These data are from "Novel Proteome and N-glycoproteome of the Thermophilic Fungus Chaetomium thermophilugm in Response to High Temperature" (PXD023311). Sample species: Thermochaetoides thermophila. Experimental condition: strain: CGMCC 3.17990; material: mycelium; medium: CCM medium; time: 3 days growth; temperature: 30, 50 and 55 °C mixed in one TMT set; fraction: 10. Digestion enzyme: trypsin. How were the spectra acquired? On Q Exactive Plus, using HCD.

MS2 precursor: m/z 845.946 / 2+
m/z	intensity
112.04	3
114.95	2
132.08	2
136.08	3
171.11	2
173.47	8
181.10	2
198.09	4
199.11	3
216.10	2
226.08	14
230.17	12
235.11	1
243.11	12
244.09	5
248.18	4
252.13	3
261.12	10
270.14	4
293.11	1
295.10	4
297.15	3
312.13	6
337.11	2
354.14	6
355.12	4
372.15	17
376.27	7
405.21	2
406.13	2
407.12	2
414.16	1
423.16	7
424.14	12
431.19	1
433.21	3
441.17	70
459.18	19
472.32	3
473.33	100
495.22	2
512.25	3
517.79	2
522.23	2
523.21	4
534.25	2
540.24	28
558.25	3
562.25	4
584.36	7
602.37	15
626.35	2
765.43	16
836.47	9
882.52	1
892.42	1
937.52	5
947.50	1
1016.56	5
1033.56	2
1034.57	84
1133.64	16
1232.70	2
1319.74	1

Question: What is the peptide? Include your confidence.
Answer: (ac)-SNQSVVPTAYEPK(tmt), confident, 99%

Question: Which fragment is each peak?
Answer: 136.08 [immonium Y]; 171.11 [internal PT-CO]; 181.10 [internal PT-H2O]; 199.11 [internal PT]; 216.10 [a2]; 226.08 [b2-H2O]; 230.17 [intact tag]; 235.11 [internal AY]; 243.11 [internal NQ]; 244.09 [b2]; 252.13 [internal PTA-H2O]; 270.14 [internal PTA]; 293.11 [internal YE]; 354.14 [b3-H2O]; 355.12 [b3-NH3]; 372.15 [b3]; 376.27 [y1]; 431.19 [a4]; 433.21 [internal PTAY]; 441.17 [b4-H2O]; 459.18 [b4]; 473.33 [y2]; 517.79 [y7++]; 540.24 [b5-H2O]; 558.25 [b5]; 562.25 [internal PTAYE]; 584.36 [y3-H2O]; 602.37 [y3]; 765.43 [y4]; 836.47 [y5]; 937.52 [y6]; 1016.56 [y7-H2O]; 1034.57 [y7]; 1133.64 [y8]; 1232.70 [y9]; 1319.74 [y10]

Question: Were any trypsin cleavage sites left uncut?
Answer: No.

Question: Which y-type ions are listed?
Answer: y1, y2, y3, y4, y5, y6, y7, y8, y9 and y10.

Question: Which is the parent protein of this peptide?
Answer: NADP-dependent oxidoreductase domain-containing protein (CTHT_0073980, G0SI00, Chaetomium thermophilum), residues 2 to 14.

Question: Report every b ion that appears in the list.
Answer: b2, b3, b4 and b5.